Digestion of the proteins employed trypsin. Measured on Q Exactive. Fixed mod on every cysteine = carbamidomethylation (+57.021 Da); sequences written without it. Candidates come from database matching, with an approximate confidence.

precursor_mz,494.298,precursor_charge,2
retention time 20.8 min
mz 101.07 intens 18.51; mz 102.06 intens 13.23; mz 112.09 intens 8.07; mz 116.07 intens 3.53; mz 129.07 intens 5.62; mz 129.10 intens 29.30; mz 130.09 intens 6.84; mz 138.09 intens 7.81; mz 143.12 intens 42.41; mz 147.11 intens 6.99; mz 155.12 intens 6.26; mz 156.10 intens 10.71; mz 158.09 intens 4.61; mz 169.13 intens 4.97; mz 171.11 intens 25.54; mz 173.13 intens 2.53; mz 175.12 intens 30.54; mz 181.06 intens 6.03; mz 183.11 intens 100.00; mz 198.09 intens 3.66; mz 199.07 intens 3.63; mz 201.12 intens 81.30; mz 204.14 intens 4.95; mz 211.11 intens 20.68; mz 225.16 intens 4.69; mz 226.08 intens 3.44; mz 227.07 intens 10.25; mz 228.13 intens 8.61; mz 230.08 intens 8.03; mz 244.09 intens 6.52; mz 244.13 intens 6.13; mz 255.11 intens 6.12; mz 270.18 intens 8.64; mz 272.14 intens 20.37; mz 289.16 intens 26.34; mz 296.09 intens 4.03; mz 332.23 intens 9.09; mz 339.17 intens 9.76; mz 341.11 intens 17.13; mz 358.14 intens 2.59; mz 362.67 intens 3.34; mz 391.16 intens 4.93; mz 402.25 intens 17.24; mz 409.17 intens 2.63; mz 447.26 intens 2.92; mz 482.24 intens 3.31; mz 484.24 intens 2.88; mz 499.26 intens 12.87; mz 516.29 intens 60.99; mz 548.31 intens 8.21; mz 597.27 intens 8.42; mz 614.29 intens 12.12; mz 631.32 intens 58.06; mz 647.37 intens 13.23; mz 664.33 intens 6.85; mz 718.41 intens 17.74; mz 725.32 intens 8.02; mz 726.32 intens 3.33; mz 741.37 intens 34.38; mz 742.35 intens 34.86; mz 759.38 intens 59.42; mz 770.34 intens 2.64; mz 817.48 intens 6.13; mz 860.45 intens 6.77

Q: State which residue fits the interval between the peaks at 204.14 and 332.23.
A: The distance between the peaks is 128.09, which fits the residue mass of lysine (K), 128.09.

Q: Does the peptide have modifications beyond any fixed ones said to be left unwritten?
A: No reportable modification.

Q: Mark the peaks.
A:
143.12 a2+
129.10 y1-H2O+
171.11 b2+
718.41 y7+
647.37 y6+
332.23 y3+
270.18 b3+
548.31 y5+
147.11 y1+
130.09 y1-NH3+
817.48 y8+
204.14 y2+
447.26 y4+

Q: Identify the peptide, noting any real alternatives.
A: GIVAVTDKGK 99%
Another precursor seems to contribute: EVQDNLNR, charge 2, m/z 494.25; its peaks: y1+ 175.12, y2+ 289.16, y3+ 402.25, y4+ 516.29, y5+ 631.32, y6+ 759.38